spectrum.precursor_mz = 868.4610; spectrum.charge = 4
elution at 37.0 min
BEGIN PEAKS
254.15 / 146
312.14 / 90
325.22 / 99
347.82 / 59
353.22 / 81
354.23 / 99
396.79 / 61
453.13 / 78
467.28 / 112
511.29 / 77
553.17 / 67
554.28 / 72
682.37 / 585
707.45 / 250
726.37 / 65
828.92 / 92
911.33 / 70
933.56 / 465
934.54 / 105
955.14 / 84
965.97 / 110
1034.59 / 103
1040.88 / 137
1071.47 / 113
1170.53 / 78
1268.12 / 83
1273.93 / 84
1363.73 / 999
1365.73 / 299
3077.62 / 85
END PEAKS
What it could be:
1. VGPVSAVGVTAPKDEAETTQAVPTMTPEPPIKPR	0.60
Fragment annotation:
ion	m/z
y6	707.45
y6(2+)	354.23
y8	933.56
y8(2+)	467.28
y9	1034.59
y12	1363.73
y12(2+)	682.37
b3	254.15
b4	353.22
b6	511.29
a4	325.22

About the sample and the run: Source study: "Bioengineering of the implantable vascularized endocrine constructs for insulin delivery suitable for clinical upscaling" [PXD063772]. Organism(s): Homo sapiens. Protease: trypsin. Note that the instrument was Q Exactive.